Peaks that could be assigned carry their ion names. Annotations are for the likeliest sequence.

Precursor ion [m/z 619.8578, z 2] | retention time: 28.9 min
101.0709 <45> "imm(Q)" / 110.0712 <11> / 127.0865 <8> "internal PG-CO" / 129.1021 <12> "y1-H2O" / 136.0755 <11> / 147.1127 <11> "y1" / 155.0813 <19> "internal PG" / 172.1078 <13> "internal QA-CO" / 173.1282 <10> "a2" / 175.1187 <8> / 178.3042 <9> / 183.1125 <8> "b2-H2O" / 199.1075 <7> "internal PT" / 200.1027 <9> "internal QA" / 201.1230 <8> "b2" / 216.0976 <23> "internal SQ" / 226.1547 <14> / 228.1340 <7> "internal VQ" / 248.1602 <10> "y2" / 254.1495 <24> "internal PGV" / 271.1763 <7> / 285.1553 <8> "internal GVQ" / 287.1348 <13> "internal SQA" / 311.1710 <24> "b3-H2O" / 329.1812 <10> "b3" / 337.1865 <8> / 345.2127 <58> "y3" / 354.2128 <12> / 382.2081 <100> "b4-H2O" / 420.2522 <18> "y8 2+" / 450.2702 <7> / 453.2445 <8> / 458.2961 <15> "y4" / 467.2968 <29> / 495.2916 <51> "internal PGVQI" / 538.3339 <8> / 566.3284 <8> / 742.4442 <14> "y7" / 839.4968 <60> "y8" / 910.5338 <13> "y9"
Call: LSQAPGVQIPTK (99%)
Modified residues: none
Calculated mass: 1237.7030 Da
Mass error: -1.6 ppm
Intensity explained: 81%
Cleavages seen: 8 of 11
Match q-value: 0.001
Source protein: Uncharacterized protein (O3P69_001613, A0AAW0V1H0)
Position in protein: 11-22
Protein's organism: Scylla paramamosain
Stretches of unproven order: L1-S2, G6-Q8

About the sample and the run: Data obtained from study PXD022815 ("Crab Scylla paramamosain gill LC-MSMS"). The biological material was derived from Scylla paramamosain. Proteolysis: trypsin. Data were collected with HCD fragmentation on Orbitrap Fusion Lumos.